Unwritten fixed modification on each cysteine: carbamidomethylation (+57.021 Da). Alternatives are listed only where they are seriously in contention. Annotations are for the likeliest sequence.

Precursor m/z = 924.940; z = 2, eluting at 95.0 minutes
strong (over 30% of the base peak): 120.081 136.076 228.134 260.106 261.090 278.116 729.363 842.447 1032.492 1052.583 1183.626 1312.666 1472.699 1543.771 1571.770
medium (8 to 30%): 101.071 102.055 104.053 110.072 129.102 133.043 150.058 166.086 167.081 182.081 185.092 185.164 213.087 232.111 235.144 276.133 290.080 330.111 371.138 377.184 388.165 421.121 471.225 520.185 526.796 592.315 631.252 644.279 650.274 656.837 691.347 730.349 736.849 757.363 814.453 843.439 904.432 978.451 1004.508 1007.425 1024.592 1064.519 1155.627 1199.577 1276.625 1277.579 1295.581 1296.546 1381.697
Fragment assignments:
| m/z | ion |
|---|---|
| 150.058 | y1 +M |
| 278.116 | y2 +Q |
| 377.184 | y3 +V |
| 1007.425 | y8 |
| 1276.625 | y10 +RL |
| 729.363 | b7 |
| 842.447 | b8 +L |
| 1052.583 | b10 +PL |
| 526.796 | b10++ |
| 1183.626 | b11 +M |
| 592.315 | b11++ |
| 1312.666 | b12 +E |
| 656.837 | b12++ |
| 1472.699 | b13 +C |
| 736.849 | b13++ |
| 1571.770 | b14 +V |
| 260.106 | y2-H2O |
| 261.090 | y2-NH3 |
| 520.185 | y4-NH3 |
| 814.453 | a8 |
| 1024.592 | a10 |
| 1155.627 | a11 |
| 1543.771 | a14 |
| 228.134 | internal VQ |
| 290.080 | internal EC |
| 388.165 | internal CVQ |
| 421.121 | internal MEC |
| 471.225 | internal PLME |
| 101.071 | imm Q |
| 102.055 | imm E |
| 104.053 | imm M |
| 133.043 | imm C(cam) |
What it could be:
1) SGNQSVRLPLMECVQM | 99%
Modifications: only the fixed ones
Formula: C75H129N23O25S3
Backbone bonds with an ion: 9 of 15
From protein: ATP-dependent 6-phosphofructokinase, liver type (PFKL, P17858)
Protein positions: 339-354
Organism: Homo sapiens
Precursor neutral mass: 1847.865 Da

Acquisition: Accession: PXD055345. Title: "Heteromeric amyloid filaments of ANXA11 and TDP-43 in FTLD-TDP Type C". The sample comes from Homo sapiens. Sample conditions: material: prefrontal cortex, sarkosyl-insoluble filament extract; clinical group: FTLD-TDP type C; extract: sarkosyl-insoluble, chymotrypsin digest; fraction: 1. Proteins were cut into peptides with chymotrypsin. Which instrument and fragmentation? Q Exactive Plus and HCD.